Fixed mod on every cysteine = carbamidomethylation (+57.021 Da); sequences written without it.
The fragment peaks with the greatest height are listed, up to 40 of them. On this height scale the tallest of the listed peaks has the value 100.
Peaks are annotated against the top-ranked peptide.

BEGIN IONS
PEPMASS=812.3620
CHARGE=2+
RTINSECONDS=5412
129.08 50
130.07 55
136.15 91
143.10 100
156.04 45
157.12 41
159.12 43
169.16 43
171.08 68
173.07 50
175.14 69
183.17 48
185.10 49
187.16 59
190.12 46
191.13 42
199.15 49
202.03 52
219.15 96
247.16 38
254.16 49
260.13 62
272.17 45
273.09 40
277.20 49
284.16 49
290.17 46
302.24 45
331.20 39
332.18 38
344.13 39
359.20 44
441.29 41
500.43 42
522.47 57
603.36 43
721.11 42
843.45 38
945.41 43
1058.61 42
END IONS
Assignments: {"190.12": "y2 +NG", "277.20": "y3 +S", "171.08": "b2 +GL", "272.17": "b3 +T", "945.41": "b10", "1058.61": "b11 +I", "254.16": "b3-H2O", "143.10": "a2"}
Top hit: GLTGSDIDDAIM[+15.9949]AASNG
How sure: 90%
Could also be: none in contention
Mods: oxidation on M12; Molecular formula: C64H106N18O29S; Theoretical neutral mass: 1622.7094 Da; Precursor error: +0.0 ppm; Matched intensity: 22%; Order not fixed by the main ion series: G1-L2, G4-A10, M12-A14, N16-G17

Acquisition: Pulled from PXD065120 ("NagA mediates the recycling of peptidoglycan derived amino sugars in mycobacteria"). organism=Mycolicibacterium smegmatis. Sample conditions: material: whole cells; medium: Middlebrook 7H9; time: mid-exponential phase (OD600 0.8); genotype: wild type. Protein cleavage by trypsin. Data were collected on Orbitrap Fusion. Expect fragment mass errors of up to 0.5 m/z.